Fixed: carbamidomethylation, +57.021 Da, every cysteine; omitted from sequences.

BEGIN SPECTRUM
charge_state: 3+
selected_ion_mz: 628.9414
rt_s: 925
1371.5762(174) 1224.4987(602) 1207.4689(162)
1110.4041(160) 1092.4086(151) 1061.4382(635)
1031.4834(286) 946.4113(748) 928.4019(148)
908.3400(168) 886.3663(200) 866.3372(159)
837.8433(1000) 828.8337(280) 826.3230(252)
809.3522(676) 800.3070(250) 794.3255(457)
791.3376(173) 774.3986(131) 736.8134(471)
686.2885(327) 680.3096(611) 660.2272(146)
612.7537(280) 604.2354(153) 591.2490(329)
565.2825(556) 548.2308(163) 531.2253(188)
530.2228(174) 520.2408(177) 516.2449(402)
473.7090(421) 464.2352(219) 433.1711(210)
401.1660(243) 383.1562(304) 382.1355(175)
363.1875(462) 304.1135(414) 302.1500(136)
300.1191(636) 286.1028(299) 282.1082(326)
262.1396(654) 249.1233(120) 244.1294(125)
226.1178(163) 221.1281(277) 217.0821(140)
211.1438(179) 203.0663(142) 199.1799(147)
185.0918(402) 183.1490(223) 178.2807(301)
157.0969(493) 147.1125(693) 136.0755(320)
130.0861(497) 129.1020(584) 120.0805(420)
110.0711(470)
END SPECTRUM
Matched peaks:
147.1125,y1+
262.1396,y2+
363.1875,y3+
464.2352,y4+
565.2825,y5+
680.3096,y6+
809.3522,y7+
946.4113,y8+
473.7090,y8++
1061.4382,y9+
531.2253,y9++
1224.4987,y10+
612.7537,y10++
1371.5762,y11+
686.2885,y11++
736.8134,y12++
794.3255,y13++
837.8433,y14++
886.3663,y15++
591.2490,y15+++
211.1438,b2+
129.1020,y1-H2O+
130.0861,y1-NH3+
244.1294,y2-H2O+
791.3376,y7-H2O+
928.4019,y8-H2O+
1207.4689,y10-NH3+
604.2354,y10-NH3++
828.8337,y14-H2O++
183.1490,a2+
157.0969,int(PS-CO)
185.0918,int(PS)
203.0663,int(SD)
217.0821,int(DT)
221.1281,int(TF-CO)
249.1233,int(TF)
282.1082,int(PSD-H2O)
286.1028,int(SDT-H2O)
300.1191,int(PSD)
304.1135,int(SDT)
382.1355,int(DHE)
401.1660,int(PSDT)
548.2308,int(PSDTF)
110.0711,imm H
120.0805,imm F
136.0755,imm Y
What it could be:
- IPSDTFYDHEDTTTDK | 99%
Molecular formula: C81H117N19O33; Theoretical neutral mass: 1883.8061 Da; Bond coverage: 15 of 15; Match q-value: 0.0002; Protein: Dystroglycan 1 (DAG1, Q14118); Position in protein: 518-533; Observed mass: 1883.802 Da; Residues whose order the peaks leave open: none

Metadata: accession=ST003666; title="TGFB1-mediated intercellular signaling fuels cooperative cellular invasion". Material from Homo sapiens was analysed. Conditions of this sample: material: conditioned medium; strain: follower subpopulation. Digestion enzyme: trypsin. Instrument used: Thermo Orbitrap Fusion Lumos Tribrid. Fragmentation used: HCD.